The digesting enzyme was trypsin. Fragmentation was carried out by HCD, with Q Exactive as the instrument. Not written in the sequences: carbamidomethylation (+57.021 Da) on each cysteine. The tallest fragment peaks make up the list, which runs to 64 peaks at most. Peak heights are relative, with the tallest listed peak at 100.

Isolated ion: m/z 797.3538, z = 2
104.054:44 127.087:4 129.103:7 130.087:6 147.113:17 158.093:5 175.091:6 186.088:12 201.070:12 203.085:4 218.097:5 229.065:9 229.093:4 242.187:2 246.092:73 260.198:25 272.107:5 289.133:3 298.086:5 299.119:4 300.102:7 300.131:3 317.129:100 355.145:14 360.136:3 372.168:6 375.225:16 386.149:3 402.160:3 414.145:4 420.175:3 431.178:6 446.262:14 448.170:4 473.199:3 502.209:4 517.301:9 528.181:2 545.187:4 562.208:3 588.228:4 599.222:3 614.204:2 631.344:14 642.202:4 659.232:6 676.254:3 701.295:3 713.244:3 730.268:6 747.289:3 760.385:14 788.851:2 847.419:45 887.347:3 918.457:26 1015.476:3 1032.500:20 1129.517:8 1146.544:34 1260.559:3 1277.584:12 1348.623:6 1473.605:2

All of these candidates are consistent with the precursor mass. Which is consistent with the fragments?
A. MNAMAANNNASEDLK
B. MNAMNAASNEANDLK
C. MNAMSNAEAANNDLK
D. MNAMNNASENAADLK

Answer: D
For the b and y ions, the match counts are 9 for A, 11 for B, 9 for C and 19 for D.

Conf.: secure
Marked peaks: [(104.054, "imm(M)"), (129.103, "y1-H2O"), (130.087, "y1-NH3"), (147.113, "y1"), (158.093, "int NA-CO"), (175.091, "int AM-CO"), (186.088, "int NA"), (203.085, "int AM"), (218.097, "a2"), (229.065, "b2-NH3"), (229.093, "int NN"), (242.187, "y2-H2O"), (246.092, "b2"), (260.198, "y2"), (289.133, "a3"), (299.119, "b3-H2O"), (300.102, "b3-NH3"), (300.131, "int NNA"), (317.129, "b3"), (360.136, "int MNN"), (375.225, "y3"), (402.160, "int NASE"), (420.175, "a4"), (446.262, "y4"), (448.170, "b4"), (517.301, "y5"), (545.187, "b5-NH3"), (562.208, "b5"), (631.344, "y6"), (659.232, "b6-NH3"), (676.254, "b6"), (730.268, "b7-NH3"), (747.289, "b7"), (760.385, "y7"), (847.419, "y8"), (918.457, "y9"), (1015.476, "y10-NH3"), (1032.500, "y10"), (1129.517, "y11-NH3"), (1146.544, "y11"), (1260.559, "y12-NH3"), (1277.584, "y12"), (1348.623, "y13")]